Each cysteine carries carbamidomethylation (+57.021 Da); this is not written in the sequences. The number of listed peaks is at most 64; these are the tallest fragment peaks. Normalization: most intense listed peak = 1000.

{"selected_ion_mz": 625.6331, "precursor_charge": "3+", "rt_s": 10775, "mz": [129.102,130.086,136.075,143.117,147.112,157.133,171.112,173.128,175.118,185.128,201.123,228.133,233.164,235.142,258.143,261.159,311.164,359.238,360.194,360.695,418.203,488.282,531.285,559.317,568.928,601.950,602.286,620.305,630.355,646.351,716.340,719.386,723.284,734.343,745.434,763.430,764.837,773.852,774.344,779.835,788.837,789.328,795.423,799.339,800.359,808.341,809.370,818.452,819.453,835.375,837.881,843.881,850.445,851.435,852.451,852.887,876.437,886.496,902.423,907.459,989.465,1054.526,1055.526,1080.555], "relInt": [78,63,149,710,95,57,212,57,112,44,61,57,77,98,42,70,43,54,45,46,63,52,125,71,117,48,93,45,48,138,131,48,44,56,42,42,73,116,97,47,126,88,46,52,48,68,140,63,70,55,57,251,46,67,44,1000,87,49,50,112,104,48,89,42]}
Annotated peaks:
147.11 → y1+
716.34 → y15++
773.85 → y16++
809.37 → y17++
852.89 → y18++
568.93 → y18+++
902.42 → y19++
601.95 → y19+++
171.11 → b2+
258.14 → b3+
129.10 → y1-H2O+
130.09 → y1-NH3+
201.12 → y4-NH3++
620.31 → y13-H2O++
764.84 → y16-H2O++
800.36 → y17-H2O++
843.88 → y18-H2O++
311.16 → b4-H2O+
143.12 → a2+
157.13 → LA-CO internal
185.13 → LA internal
228.13 → IGG internal
233.16 → FI-CO internal
261.16 → FI internal
602.29 → y19+++ 13C
Leading candidate: AVSADSSGAFIGGGELASLK with a potassium ion in place of a proton (+37.956 Da); the site is not settled (40%)
Precursor neutral mass: 1873.877 Da

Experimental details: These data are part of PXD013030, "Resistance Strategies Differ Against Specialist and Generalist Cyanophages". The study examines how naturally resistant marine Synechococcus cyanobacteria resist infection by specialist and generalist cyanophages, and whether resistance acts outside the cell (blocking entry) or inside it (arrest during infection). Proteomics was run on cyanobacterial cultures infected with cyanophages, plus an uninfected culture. Sample details: organism: Synechococcus; treatment: cyanophage infection. Protein digestion was performed with trypsin. Which instrument and fragmentation? Q Exactive and HCD.